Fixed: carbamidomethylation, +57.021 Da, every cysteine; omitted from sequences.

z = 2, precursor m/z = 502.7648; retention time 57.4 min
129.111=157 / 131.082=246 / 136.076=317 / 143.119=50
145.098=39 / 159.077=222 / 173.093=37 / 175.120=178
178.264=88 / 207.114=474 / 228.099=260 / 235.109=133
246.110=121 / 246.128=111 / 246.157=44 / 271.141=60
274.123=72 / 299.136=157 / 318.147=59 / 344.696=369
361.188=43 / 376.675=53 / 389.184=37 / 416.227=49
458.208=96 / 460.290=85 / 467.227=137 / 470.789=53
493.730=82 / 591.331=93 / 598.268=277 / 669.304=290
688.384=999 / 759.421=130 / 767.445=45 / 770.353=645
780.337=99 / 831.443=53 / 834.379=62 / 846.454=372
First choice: SASAPMTALR
Match confidence: confident
Modified residues: none | Chemical formula: C41H73N13O14S | Monoisotopic mass: 1003.5121 Da | Precursor mass error: +3.0 ppm | Intensity explained: 48% | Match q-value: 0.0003 | Protein match: Alpha-1,4-glucan:maltose-1-phosphate maltosyltransferase (glgE, Q2JZ19) | Position in protein: 373-382 | Organism: Rhizobium etli | Measured neutral mass: 1003.515 Da | Order not shown by the fragments: S1-A2, T7-L9
Peaks accounted for: 131.082 -> a2+ | 145.098 -> internal-TA-CO | 159.077 -> b2+ | 173.093 -> internal-TA | 175.120 -> y1+ | 228.099 -> b3-H2O+ | 246.110 -> b3+ | 299.136 -> b4-H2O+ | 344.696 -> y6++ | 460.290 -> y4+ | 591.331 -> y5+ | 688.384 -> y6+ | 759.421 -> y7+ | 846.454 -> y8+
Probable co-eluting peptide: AYTAMYER/2 at m/z 502.73, with 235.109 -> b2+ | 467.227 -> y3+ | 598.268 -> y4+ | 669.304 -> y5+ | 770.353 -> y6+

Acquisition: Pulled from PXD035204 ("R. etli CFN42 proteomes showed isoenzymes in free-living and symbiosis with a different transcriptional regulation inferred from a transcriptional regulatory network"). Biological source: Rhizobium etli CFN 42. The protease here was trypsin. Fragmentation by HCD; spectra measured on LTQ.